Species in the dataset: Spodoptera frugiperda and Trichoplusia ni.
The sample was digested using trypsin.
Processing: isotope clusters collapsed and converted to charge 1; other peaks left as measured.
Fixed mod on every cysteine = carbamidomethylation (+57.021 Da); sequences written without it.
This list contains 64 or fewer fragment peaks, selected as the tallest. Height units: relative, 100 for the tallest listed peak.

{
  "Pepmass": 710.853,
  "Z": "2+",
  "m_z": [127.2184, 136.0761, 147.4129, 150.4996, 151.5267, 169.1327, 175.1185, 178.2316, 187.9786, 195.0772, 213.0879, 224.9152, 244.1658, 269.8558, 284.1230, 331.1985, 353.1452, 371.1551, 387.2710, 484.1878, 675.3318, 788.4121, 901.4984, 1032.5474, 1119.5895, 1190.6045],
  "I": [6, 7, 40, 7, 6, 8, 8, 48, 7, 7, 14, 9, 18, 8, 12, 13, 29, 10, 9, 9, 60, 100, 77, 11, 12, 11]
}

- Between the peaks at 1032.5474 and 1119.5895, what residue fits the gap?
  The gap comes to 87.0421. The residue that fits is serine (S), residue mass 87.0320.

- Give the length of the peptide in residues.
  It contains 13 residues.

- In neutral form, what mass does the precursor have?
  Computed: 1419.691 Da. Method: (m/z − 1.00728) × 2.

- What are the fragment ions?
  [(244.1658, "y2 +PK"), (331.1985, "y3 +S"), (675.3318, "y6 +SEQ"), (788.4121, "y7 +L"), (901.4984, "y8 +I"), (1032.5474, "y9 +M"), (1119.5895, "y10 +S"), (1190.6045, "y11 +A"), (213.0879, "b2-18"), (284.1230, "b3-18"), (371.1551, "b4-18")]

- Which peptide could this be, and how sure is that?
  #1 ETASMILSEQSPK, 0.99

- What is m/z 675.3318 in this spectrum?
  m/z 675.3318 = y6; the last 6 residues (SEQSPK), charge 1+.

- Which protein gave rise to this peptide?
  Replication factor C subunit 3 (LOC113497908, A0A7E5VYU3, Trichoplusia ni), residues 257 to 269.

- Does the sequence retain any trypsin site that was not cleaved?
  There are none.